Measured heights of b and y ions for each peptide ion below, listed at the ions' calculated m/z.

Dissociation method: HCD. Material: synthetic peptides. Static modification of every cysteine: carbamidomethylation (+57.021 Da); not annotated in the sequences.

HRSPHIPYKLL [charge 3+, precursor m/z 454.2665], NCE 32
132.102 271 y1
245.186 109 y2
294.167 986 b2
308.159 999 b5^2
317.202 133 y5^2
364.701 235 b6^2
373.281 259 y3
413.228 104 b7^2
494.759 130 b8^2
558.807 95 b9^2
615.311 719 b5
633.397 292 y5
728.395 338 b6

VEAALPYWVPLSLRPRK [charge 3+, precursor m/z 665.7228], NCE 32
147.113 23 y1
229.118 173 b2
300.155 185 b3
371.193 116 b4
400.267 16 y3
483.814 34 y8^2
484.277 24 b5
533.348 27 y9^2
626.388 65 y10^2
707.919 63 y11^2
744.393 5 b7
756.446 999 y12^2
812.988 111 y13^2
848.506 85 y14^2
884.025 224 y15^2
948.546 36 y16^2
966.621 84 y8
1065.689 11 y9
1251.768 10 y10
1414.832 4 y11

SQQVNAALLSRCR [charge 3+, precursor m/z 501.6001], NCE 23
216.098 209 b2
344.156 43 b3
402.729 4 y6^2
438.248 15 y7^2
443.225 6 b4
473.766 24 y8^2
530.788 155 y9^2
580.322 283 y10^2
644.351 999 y11^2
691.367 23 y5

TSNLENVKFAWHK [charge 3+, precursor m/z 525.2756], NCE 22
147.113 22 y1
189.087 329 b2
284.172 11 y2
303.130 28 b3
344.682 7 y5^2
408.729 13 y6^2
416.214 26 b4
458.264 6 y7^2
470.251 10 y3
515.285 43 y8^2
517.269 5 b9^2
541.288 11 y4
545.257 4 b5
552.788 2 b10^2
579.806 175 y9^2
636.348 199 y10^2
659.299 4 b6
688.357 30 y5
693.370 999 y11^2
714.357 17 b12^2
736.886 298 y12^2
758.368 8 b7
816.452 8 y6
1029.563 2 y8
1158.605 2 y9

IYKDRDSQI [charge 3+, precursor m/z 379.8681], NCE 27
132.102 690 y1
277.155 342 b2
338.692 29 b5^2
396.206 288 b6^2
431.225 149 y7^2
439.722 277 b7^2
503.751 999 b8^2
512.757 207 y8^2
733.348 105 y6
791.405 63 b6
878.437 136 b7

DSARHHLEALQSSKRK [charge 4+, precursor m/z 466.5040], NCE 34
147.113 195 y1
203.066 42 b2
259.674 55 y4^2
284.135 36 b5^2
303.190 87 y5^2
352.665 417 b6^2
367.219 61 y6^2
409.207 199 b7^2
420.214 15 b11^3
423.761 74 y7^2
430.204 187 b4
431.309 105 y3
432.918 434 y11^3
459.280 213 y8^2
473.728 413 b8^2
478.604 38 y12^3
509.247 999 b9^2
518.341 203 y4
523.801 425 y9^2
554.317 148 y14^3
565.789 302 b10^2
567.263 528 b5
572.968 43 b15^3
580.343 354 y10^2
583.327 61 y15^3
605.373 471 y5
629.818 98 b11^2
648.873 48 y11^2
704.322 157 b6
733.432 119 y6
846.516 20 y7
917.553 19 y8

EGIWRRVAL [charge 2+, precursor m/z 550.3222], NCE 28
132.102 87 y1
187.071 54 b2
203.139 77 y2
300.155 42 b3
302.207 38 y3
399.722 103 b6^2
449.256 39 b7^2
458.309 28 y4
484.775 178 b8^2
485.801 999 y8^2
642.336 24 b5
798.437 66 b6

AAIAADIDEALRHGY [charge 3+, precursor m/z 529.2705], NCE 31
143.081 198 b2
182.081 18 y1
239.103 34 y2
256.166 188 b3
323.177 3 y5^2
327.203 39 b4
358.696 10 y6^2
376.162 98 y3
398.240 5 b5
423.217 34 y7^2
480.730 49 y8^2
513.267 12 b6
532.263 96 y4
537.272 166 y9^2
594.786 190 y10^2
630.304 568 y11^2
645.347 79 y5
665.823 999 y12^2
716.384 97 y6
722.365 269 y13^2
757.884 38 y14^2
845.426 85 y7
960.453 174 y8
1073.537 35 y9
1188.564 35 y10
1259.601 20 y11
1330.639 8 y12

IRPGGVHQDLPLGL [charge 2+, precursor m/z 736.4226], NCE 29
132.102 13 y1
189.123 29 y2
270.192 145 b2
302.207 62 y3
359.211 23 b7^2
399.260 804 y4
423.241 70 b8^2
424.267 5 b4
480.754 820 b9^2
496.282 5 y9^2
512.344 88 y5
537.296 999 b10^2
580.357 80 b6
585.823 645 b11^2
627.371 6 y6
642.365 313 b12^2
670.875 208 b13^2
679.881 48 y13^2
717.415 150 b7
755.430 13 y7
845.474 69 b8
892.489 29 y8
960.501 491 b9
1073.585 701 b10
1202.653 83 y12
1283.722 5 b12
1340.743 4 b13

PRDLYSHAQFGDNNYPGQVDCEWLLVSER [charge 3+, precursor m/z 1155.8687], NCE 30
175.119 163 y1
254.161 60 b2
304.162 58 y2
369.188 102 b3
391.194 556 y3
435.217 74 b7^2
470.735 65 b8^2
482.272 60 b4
490.262 357 y4
534.765 271 b9^2
603.346 346 y5
608.299 98 b10^2
645.336 211 b5
694.323 245 b12^2
716.430 193 y6
732.367 135 b6
751.345 151 b13^2
808.366 857 b14^2
844.409 698 y14^2
869.426 259 b7
889.898 999 b15^2
902.509 185 y7
925.941 174 y15^2
938.424 65 b16^2
940.464 296 b8
966.935 79 b17^2
1030.964 239 b18^2
1068.522 285 b9
1080.498 124 b19^2
1138.012 104 b20^2
1191.583 269 y9
1215.591 100 b10
1282.548 55 b22^2
1306.610 411 y10
1387.639 134 b12
1405.678 238 y11
1590.758 157 y13
1615.725 86 b14
1687.811 648 y14
1778.788 150 b15